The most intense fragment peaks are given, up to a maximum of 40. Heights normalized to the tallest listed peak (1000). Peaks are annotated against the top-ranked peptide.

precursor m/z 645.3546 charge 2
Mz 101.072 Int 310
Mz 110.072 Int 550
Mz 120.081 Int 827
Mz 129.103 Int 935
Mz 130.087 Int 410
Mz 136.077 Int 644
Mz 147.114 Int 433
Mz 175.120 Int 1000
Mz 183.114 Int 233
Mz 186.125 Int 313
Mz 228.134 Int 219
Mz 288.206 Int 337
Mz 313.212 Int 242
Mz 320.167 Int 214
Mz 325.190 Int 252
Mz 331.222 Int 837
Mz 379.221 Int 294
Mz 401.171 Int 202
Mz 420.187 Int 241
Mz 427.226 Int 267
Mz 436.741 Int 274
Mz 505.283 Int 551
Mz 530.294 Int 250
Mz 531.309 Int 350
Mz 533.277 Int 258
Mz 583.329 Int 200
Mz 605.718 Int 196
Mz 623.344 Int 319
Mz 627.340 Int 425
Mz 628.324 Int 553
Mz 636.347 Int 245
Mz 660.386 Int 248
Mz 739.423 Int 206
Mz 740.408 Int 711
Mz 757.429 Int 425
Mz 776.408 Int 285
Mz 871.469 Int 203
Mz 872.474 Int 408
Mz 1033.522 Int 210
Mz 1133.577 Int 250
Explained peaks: imm F at 120.081 | y(1) at 175.120 | internal GGI at 228.134 | y(2)-H2O at 313.212 | internal GGIP at 325.190 | y(2) at 331.222 | y(6)++ at 379.221 | b(5) at 420.187 | b(6) at 533.277 | parent-H2O++ at 636.347 | y(5) at 660.386 | y(6)-H2O at 739.423 | y(6)-NH3 at 740.408 | y(6) at 757.429
Potential peptides:
- TGFGGIPITDRR | 90%
Elemental formula: C56H92N18O17; Calculated monoisotopic mass: 1288.6888 Da; Precursor mass error: +4.5 ppm; Matched intensity: 39%; Cleavages seen: 5 of 11; Protein's organism: Saccharomyces cerevisiae; Observed mass: 1288.695 Da; Order not shown by the fragments: T1-G5, I8-D10

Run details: This one is from Saccharomyces cerevisiae. Sample conditions: material: mitochondria; genotype: fmp40 deletion; method: Orbitrap Exploris 480, DDA positive mode. Peptides were produced with trypsin as the protease. These are HCD spectra.